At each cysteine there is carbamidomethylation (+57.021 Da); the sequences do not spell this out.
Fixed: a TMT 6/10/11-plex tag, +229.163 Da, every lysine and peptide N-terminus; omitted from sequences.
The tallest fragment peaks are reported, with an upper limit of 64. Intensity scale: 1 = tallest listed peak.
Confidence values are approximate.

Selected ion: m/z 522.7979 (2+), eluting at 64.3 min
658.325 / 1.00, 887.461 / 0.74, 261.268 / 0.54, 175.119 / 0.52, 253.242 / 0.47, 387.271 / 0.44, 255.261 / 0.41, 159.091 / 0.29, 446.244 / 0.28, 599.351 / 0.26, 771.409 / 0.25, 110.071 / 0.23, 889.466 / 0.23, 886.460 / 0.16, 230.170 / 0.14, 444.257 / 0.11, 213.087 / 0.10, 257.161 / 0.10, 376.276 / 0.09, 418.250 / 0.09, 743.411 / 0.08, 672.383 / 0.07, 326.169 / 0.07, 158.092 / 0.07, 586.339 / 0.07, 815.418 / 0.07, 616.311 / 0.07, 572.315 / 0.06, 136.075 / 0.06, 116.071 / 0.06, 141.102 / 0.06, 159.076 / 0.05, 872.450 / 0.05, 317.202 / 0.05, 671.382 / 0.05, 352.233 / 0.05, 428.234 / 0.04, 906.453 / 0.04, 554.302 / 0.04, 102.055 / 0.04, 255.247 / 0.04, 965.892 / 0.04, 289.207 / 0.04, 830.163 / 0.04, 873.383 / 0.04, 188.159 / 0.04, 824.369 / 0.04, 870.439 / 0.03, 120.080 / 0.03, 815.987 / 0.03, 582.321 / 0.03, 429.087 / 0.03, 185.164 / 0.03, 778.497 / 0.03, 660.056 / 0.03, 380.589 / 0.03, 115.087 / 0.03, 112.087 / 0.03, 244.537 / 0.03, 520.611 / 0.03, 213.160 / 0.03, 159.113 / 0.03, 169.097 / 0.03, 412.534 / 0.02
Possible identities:
1) SEPDLVR [very likely, 85%]
2) something else [long shot, 15%]
Modified residues: only the fixed ones
Elemental formula: C42[13C]4H78N11[15N]O15
Mass error: -0.2 ppm
Bonds covered: 5 of 6
From protein: FERM domain-containing protein (MGAL_10B020586, A0A8B6CA82)
Protein positions: 357-363
Precursor neutral mass: 1043.581 Da
Stretches of unproven order: P3-D4
Peaks accounted for: y(1) +R (175.119); y(3) +LV (387.271); y(5) +PD (599.351); b(1) +S (317.202); b(2) +E (446.244); b(4) +PD (658.325); b(5) +L (771.409); y(1)-NH3 (158.092); y(2)-NH3 (257.161); y(5)-NH3 (582.321); b(2)-H2O (428.234); a(1) (289.207); a(2) (418.250); a(5) (743.411); int PDL (326.169); imm E (102.055); imm R-NH3 (112.087); whole tag (230.170)

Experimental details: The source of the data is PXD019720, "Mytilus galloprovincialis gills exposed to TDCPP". Taxonomy: Mytilus galloprovincialis. Recorded for this sample: run type: fraction series; material: gills; mixed conditions: control, solvent control (acetone) and TDCPP 10 µg/L at 7 and 28 days; extract: high pH reversed-phase peptide fraction; fraction: fraction 1. The protease used was trypsin. The instrument in this experiment was LTQ Orbitrap Elite.